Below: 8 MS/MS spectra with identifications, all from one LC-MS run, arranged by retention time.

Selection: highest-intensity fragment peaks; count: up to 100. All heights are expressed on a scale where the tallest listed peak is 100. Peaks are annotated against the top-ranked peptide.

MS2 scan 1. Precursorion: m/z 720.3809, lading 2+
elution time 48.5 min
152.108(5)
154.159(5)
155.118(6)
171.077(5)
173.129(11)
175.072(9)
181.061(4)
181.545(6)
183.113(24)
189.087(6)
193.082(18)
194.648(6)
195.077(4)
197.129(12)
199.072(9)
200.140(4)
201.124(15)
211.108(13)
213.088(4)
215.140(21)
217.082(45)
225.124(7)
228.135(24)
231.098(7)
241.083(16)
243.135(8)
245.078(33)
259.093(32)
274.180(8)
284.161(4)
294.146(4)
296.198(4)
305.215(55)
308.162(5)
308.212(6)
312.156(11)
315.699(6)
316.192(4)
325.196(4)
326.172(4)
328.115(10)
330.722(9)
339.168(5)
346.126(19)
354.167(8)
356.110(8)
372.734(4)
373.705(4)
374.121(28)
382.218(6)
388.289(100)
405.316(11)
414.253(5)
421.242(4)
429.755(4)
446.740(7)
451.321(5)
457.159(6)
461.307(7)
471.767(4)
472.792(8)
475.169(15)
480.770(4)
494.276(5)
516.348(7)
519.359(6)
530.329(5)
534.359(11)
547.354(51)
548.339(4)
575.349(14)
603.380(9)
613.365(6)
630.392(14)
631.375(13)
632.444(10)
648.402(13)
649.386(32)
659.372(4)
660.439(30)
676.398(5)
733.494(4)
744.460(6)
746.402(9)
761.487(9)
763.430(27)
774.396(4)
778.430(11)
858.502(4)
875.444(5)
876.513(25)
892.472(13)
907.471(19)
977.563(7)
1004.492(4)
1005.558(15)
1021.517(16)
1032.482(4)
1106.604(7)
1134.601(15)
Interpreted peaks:
mz,ion
193.082,y2 +SS
228.135,b2 +LN
660.439,b3 +K(tmtpro)
761.487,b4 +T
876.513,b5 +D
1005.558,b6 +E
1134.601,b7 +E
175.072,y2-18
211.108,b2-17
744.460,b4-17
858.502,b5-18
429.755,b5-18(2+)
494.276,b6-18(2+)
200.140,a2
632.444,a3
733.494,a4
977.563,a6
1106.604,a7
305.215,tag ion
Shortlist: {"LNK(tmtpro)TDEEISS": "high, 99%"}
Modified residues: a TMTpro tag on K3; Formula: C54[13C]7H103N13[15N]2O24; Error: -0.2 ppm; Bonds covered: 7 of 9; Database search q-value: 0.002

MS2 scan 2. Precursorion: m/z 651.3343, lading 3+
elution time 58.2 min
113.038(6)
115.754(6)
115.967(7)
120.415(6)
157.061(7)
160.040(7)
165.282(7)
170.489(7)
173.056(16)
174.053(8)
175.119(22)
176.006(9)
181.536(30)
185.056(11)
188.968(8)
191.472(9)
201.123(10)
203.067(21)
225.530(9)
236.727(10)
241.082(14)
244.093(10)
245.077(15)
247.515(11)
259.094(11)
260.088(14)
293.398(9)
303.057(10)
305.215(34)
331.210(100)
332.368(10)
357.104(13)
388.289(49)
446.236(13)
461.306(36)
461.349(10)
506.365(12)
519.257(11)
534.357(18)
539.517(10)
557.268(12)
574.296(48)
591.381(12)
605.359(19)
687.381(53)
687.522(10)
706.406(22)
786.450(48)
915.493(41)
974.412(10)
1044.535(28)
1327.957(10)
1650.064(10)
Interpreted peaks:
mz,ion
175.119,y1 +R
331.210,y3 +GV
446.236,y4 +D
574.296,y5 +Q
687.381,y6 +I
786.450,y7 +V
915.493,y8 +E
1044.535,y9 +E
534.357,b2 +TK(tmtpro)
591.381,b3 +G
706.406,b4 +D
519.257,b7(2+) +SDE
557.268,y5-17
506.365,a2
173.056,int. GD
185.056,int. DS-18
203.067,int. DS
241.082,int. EE-18
244.093,int. QD
245.077,int. DE
259.094,int. EE
260.088,int. GDS
605.359,int. K(tmtpro)GD
305.215,tag ion
Shortlist: {"TK(tmtpro)GDSDEEVIQDGVR": "high, 99%"}
Modified residues: a TMTpro tag on K2; Formula: C74[13C]7H135N21[15N]2O32; Error: -0.4 ppm; Bonds covered: 11 of 14; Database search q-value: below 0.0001

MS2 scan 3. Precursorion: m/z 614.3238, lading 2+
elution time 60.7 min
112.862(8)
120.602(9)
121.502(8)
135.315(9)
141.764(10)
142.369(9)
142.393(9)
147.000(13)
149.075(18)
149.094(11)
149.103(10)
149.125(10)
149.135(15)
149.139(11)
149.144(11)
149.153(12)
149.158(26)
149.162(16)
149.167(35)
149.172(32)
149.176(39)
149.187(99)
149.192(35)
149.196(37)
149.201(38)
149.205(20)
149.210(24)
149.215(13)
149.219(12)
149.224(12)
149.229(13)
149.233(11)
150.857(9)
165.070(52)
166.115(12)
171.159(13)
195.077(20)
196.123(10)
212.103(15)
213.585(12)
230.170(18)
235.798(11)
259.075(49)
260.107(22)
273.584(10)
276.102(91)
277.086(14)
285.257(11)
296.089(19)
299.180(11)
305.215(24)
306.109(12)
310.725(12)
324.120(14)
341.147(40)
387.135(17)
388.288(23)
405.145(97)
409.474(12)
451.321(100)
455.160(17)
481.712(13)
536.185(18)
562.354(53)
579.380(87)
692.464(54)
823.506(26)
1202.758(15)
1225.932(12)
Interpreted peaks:
mz,ion
451.321,y1 +K(tmtpro)
579.380,y2 +Q
692.464,y3 +L
823.506,y4 +M
276.102,b2 +M(ox)Q
405.145,b3 +E
536.185,b4 +M
562.354,y2-17
212.103,b2-64
259.075,b2-17
341.147,b3-64
387.135,b3-18
305.215,tag ion
Shortlist: {"M(ox)QEMLQK(tmtpro)": "high, 99%"}
Modified residues: oxidation on M1 and a TMTpro tag on K7; Formula: C45[13C]7H91N11[15N]2O16S2; Error: +0.6 ppm; Bonds covered: 5 of 6; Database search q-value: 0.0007

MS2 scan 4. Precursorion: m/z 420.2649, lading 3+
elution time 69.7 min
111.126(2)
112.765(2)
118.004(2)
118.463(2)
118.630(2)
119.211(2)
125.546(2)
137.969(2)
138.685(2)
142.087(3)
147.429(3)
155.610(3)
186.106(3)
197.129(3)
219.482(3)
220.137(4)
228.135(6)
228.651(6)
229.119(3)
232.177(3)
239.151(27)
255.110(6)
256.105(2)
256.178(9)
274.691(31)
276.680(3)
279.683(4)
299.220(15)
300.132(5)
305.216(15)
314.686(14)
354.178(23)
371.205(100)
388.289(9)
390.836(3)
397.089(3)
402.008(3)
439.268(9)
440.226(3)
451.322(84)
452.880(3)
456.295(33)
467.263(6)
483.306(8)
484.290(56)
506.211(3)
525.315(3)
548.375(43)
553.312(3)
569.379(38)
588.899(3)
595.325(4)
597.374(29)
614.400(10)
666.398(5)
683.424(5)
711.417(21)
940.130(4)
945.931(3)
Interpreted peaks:
mz,ion
451.322,y1 +K(tmtpro)
548.375,y2 +P
274.691,y2(2+)
256.178,b2 +VR
371.205,b3 +D
186.106,b3(2+)
484.290,b4 +L
597.374,b5 +L
711.417,b6 +N
239.151,b2-17
354.178,b3-17
467.263,b4-17
456.295,a4
569.379,a5
683.424,a6
228.135,int. LN
229.119,int. DL
305.216,tag ion
Shortlist: {"VRDLLNPK(tmtpro)": "high, 99%"}
Modified residues: a TMTpro tag on K8; Formula: C50[13C]7H100N14[15N]2O15; Error: -0.1 ppm; Bonds covered: 6 of 7; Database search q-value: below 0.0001

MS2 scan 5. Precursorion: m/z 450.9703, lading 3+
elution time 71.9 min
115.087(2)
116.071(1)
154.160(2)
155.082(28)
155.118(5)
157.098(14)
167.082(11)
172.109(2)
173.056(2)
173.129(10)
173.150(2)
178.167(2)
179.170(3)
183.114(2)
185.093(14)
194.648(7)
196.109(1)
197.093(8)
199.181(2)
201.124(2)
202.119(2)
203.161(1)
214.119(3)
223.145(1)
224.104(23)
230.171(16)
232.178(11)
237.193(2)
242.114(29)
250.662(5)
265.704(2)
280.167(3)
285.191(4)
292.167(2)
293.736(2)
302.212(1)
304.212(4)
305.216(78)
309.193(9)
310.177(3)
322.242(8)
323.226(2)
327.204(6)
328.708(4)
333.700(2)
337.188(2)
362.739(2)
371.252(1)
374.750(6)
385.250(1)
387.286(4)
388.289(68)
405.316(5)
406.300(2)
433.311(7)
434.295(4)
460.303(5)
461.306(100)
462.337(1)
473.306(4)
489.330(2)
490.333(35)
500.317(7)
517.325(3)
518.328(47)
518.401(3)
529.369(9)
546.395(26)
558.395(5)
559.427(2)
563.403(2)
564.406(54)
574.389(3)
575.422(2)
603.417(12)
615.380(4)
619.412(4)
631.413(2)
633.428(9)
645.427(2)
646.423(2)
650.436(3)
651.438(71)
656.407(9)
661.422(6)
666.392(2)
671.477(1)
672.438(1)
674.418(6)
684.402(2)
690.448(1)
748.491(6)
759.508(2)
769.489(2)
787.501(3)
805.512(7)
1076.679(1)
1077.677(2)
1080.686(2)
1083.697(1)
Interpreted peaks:
mz,ion
564.406,y2 +LK(tmtpro)
651.438,y3 +S
748.491,y4 +P
374.750,y4(2+)
805.512,y5 +G
619.412,y6(2+) +K(tmtpro)
546.395,b2 +LK(tmtpro)
603.417,b3 +G
302.212,b3(2+)
787.501,b5 +PS
433.311,y1-18
434.295,y1-17
633.428,y3-18
529.369,b2-17
769.489,b5-18
385.250,b5-18(2+)
518.401,a2
575.422,a3
759.508,a5
224.104,int. GPS-18
242.114,int. GPS
674.418,int. K(tmtpro)GPS
305.216,tag ion
Shortlist: {"LK(tmtpro)GPSLK(tmtpro)": "high, 98%"}
Modified residues: a TMTpro tag on K2 and a TMTpro tag on K7; Formula: C50[13C]14H113N11[15N]4O15; Error: -0.1 ppm; Bonds covered: 5 of 6; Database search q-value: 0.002

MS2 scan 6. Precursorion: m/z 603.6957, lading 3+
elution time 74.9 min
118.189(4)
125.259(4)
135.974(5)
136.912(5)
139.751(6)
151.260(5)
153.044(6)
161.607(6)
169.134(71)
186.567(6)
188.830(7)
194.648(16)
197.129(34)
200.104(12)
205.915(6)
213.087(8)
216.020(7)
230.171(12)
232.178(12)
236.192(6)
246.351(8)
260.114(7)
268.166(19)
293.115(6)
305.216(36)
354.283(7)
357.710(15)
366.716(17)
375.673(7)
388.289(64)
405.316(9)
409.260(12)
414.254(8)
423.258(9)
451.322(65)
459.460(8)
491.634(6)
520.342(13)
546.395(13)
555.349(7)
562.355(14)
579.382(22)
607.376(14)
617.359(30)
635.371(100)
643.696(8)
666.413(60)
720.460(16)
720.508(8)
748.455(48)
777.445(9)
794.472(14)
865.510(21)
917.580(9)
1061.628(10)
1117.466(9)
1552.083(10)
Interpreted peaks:
mz,ion
451.322,y1 +K(tmtpro)
579.382,y2 +Q
666.413,y3 +S
794.472,y4 +Q
865.510,y5 +A
1061.628,y7 +PV
635.371,b3 +DSK(tmtpro)
748.455,b4 +L
423.258,b5(2+) +P
562.355,y2-17
777.445,y4-17
617.359,b3-18
414.254,b5-18(2+)
607.376,a3
720.460,a4
169.134,int. PV-28
197.129,int. PV
200.104,int. AQ
268.166,int. PVA
520.342,int. SK(tmtpro)
546.395,int. K(tmtpro)L
305.216,tag ion
Shortlist: {"DSK(tmtpro)LPVAQSQK(tmtpro)": "high, 99%"}
Modified residues: a TMTpro tag on K3 and a TMTpro tag on K11; Formula: C67[13C]14H139N17[15N]4O24; Error: -0.0 ppm; Bonds covered: 8 of 10; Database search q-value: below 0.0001

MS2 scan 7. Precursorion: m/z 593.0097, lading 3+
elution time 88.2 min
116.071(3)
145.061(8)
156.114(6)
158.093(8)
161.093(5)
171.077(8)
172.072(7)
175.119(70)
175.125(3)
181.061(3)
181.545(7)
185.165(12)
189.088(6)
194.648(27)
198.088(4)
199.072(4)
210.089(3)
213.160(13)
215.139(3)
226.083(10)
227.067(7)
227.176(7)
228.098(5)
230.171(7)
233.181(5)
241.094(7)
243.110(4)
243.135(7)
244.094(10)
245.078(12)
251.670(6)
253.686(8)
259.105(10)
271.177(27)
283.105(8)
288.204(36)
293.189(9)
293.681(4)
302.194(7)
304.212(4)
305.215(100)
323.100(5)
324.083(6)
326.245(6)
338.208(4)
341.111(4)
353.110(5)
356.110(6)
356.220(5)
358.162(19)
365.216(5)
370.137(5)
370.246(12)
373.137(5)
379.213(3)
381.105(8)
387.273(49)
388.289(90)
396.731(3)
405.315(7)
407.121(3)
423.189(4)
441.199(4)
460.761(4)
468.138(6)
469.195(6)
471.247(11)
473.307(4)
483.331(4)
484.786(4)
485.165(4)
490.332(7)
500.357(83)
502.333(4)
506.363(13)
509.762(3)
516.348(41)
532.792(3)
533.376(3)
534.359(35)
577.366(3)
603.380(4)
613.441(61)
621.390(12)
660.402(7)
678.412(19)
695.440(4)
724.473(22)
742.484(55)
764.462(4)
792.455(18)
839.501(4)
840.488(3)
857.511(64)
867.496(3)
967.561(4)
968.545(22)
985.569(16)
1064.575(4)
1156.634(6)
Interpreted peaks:
mz,ion
175.119,y1 +R
288.204,y2 +I
387.273,y3 +V
500.357,y4 +L
613.441,y5 +I
742.484,y6 +E
857.511,y7 +D
985.569,y8 +Q
1156.634,y10 +GN
534.359,b2 +K(tmtpro)T
621.390,b3 +S
678.412,b4 +G
792.455,b5 +N
396.731,b5(2+)
460.761,b6(2+) +Q
158.093,y1-17
271.177,y2-17
370.246,y3-17
483.331,y4-17
724.473,y6-18
839.501,y7-18
840.488,y7-17
967.561,y8-18
968.545,y8-17
516.348,b2-18
603.380,b3-18
302.194,b3-18(2+)
660.402,b4-18
509.762,b7-17(2+)
405.315,a1
506.363,a2
764.462,a5
145.061,int. SG
161.093,int. TS-28
171.077,int. TS-18
172.072,int. GN
185.165,int. LV-28
189.088,int. TS
213.160,int. LV
215.139,int. EI-28
227.067,int. DE-18
227.176,int. IL
241.094,int. SGN-18
243.110,int. NQ
243.135,int. EI
244.094,int. QD
245.078,int. DE
259.105,int. SGN
326.245,int. ILV
338.208,int. EIL-18
356.220,int. EIL
358.162,int. DEI
373.137,int. QDE
471.247,int. DEIL
305.215,tag ion
Shortlist: {"K(tmtpro)TSGNQDEILVIR": "fairly high, 95%"}
Modified residues: a TMTpro tag on K1; Formula: C70[13C]7H134N20[15N]2O25; Error: +0.4 ppm; Bonds covered: 11 of 12; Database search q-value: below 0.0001

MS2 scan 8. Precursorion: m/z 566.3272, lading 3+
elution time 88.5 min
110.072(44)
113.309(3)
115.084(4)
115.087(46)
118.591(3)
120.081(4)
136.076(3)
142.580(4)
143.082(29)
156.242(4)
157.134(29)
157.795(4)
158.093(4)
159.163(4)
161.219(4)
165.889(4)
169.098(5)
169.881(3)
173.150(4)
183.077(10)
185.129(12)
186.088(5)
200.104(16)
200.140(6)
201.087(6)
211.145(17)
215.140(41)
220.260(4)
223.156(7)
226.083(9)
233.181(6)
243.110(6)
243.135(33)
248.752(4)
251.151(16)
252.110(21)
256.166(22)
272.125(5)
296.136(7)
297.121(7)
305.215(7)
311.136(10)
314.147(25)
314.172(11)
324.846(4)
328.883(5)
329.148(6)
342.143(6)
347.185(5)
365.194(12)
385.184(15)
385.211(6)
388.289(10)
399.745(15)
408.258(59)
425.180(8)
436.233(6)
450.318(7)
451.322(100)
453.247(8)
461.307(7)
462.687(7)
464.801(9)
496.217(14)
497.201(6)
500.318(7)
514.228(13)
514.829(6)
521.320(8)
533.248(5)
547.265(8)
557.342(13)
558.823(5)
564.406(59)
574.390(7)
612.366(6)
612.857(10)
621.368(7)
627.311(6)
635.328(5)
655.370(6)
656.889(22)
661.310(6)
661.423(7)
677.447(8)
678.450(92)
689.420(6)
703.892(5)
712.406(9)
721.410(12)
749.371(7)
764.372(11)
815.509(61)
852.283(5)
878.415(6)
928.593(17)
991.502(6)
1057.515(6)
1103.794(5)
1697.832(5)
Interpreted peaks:
mz,ion
451.322,y1 +K(tmtpro)
564.406,y2 +I
678.450,y3 +N
815.509,y4 +H
408.258,y4(2+)
928.593,y5 +L
464.801,y5(2+)
500.318,y6(2+) +A
557.342,y7(2+) +N
621.368,y8(2+) +Q
656.889,y9(2+) +A
721.410,y10(2+) +E
143.082,b2 +AA
256.166,b3 +L
385.211,b4 +E
661.423,y3-17
399.745,y4-17(2+)
612.857,y8-17(2+)
712.406,y10-18(2+)
115.087,a2
157.134,int. AL-28
158.093,int. NA-28
183.077,int. EA-18
185.129,int. AL
186.088,int. NA
200.104,int. AQ
201.087,int. EA
215.140,int. LE-28
223.156,int. LH-28
243.110,int. QN
243.135,int. LE
251.151,int. LH
252.110,int. HN
311.136,int. EAQ-18
314.147,int. AQN
314.172,int. ALE
329.148,int. EAQ
365.194,int. LHN
385.184,int. AQNA
436.233,int. NALH
110.072,imm H
305.215,tag ion
Shortlist: {"AALEAQNALHNIK(tmtpro)": "high, 99%"}
Modified residues: a TMTpro tag on K13; Formula: C68[13C]7H126N20[15N]2O22; Error: +0.3 ppm; Bonds covered: 11 of 12; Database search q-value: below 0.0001

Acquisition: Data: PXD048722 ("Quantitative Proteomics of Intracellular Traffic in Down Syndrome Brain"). The biological source of the sample is Mus musculus. The study asks whether chronic fluoxetine treatment in young adulthood changes the synaptic proteome of the cerebral cortex in the Ts65Dn Down syndrome mouse model compared with euploid littermates. Male trisomic and euploid mice received fluoxetine or water from 28 to 88 days of age (4 per group), and synaptic fractions were compared by multiplexed quantitative proteomics. The sample: strain: Ts65Dn x B6C3F1 offspring; material: cerebral cortex synaptic fraction; extract: Triton-insoluble synaptic fraction. The digesting enzyme was trypsin. Analysis was carried out on Orbitrap Fusion.